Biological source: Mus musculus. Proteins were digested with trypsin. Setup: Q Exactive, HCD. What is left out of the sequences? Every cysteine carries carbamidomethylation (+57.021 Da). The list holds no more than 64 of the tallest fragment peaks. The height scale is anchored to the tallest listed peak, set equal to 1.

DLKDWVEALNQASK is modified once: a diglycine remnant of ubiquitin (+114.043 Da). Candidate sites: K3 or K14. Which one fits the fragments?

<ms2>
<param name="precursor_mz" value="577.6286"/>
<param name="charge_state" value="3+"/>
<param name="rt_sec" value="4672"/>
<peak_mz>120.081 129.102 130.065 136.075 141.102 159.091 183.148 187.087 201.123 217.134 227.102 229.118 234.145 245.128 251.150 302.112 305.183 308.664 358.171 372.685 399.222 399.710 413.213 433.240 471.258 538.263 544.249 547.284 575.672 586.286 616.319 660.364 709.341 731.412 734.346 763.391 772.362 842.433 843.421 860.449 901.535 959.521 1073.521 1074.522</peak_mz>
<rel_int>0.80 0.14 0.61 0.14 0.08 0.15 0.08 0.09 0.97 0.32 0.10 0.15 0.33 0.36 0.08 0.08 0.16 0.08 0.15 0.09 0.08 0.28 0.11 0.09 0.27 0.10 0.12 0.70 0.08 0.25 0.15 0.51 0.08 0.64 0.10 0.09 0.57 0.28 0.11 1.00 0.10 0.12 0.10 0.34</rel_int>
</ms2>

Site assignment: K3 (DLK(+114.04)DWVEALNQASK). Fits K3, not K14: y7 at 731.412, b5 at 772.362 and y8 at 860.449.

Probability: 99%
Fragment annotation: 129.10 [y1-H2O]; 159.09 [immonium W]; 201.12 [a2]; 229.12 [b2]; 234.15 [y2]; 302.11 [DW internal]; 305.18 [y3]; 358.17 [K(+114.04)D internal]; 433.24 [y4]; 471.26 [b3]; 544.25 [K(+114.04)DW internal]; 547.28 [y5]; 586.29 [b4]; 660.36 [y6]; 731.41 [y7]; 772.36 [b5]; 842.43 [y8-H2O]; 843.42 [y8-NH3]; 860.45 [y8]; 959.52 [y9]
Another precursor seems to contribute: HLIDHFIPFLPLEYCHVR/4 at m/z 577.30, with 251.15 [b2]; 616.32 [b5]; 734.35 [y5]; 763.39 [b6]; 1073.52 [y8]